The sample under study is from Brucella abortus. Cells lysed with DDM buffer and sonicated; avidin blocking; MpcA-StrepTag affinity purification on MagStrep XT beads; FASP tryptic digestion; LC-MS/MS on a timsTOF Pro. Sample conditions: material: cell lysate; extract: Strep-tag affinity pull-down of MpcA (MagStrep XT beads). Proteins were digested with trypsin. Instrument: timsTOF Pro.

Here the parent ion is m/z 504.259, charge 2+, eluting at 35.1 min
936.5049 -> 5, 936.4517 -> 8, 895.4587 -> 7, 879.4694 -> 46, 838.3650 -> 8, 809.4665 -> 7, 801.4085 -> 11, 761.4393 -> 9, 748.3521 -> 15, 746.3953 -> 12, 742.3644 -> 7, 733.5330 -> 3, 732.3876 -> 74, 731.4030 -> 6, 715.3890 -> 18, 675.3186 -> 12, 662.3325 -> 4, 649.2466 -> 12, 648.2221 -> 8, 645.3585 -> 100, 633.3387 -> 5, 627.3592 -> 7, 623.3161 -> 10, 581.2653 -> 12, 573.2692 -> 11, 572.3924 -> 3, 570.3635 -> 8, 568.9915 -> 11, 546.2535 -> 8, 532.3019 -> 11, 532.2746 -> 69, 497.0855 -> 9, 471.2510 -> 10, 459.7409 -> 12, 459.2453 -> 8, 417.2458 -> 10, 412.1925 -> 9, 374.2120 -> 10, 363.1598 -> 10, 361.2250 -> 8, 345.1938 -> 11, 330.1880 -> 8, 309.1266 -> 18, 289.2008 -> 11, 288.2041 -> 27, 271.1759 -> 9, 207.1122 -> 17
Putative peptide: AGFSLDEIR
Match confidence: very high
Alternative assignments: none
Modifications: none
Chemical formula: C44H70N12O15
Matched intensity: 50%
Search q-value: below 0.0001
Organism: Brucella abortus
Residues the ladder does not order: A1-G2, I8-R9
Annotation: y2-NH3 (271.1759) | y2 (288.2041) | y3 (417.2458) | y8-H2O^2 (459.7409) | y4 (532.2746) | b6-H2O (573.2692) | y5 (645.3585) | y6 (732.3876) | y7 (879.4694)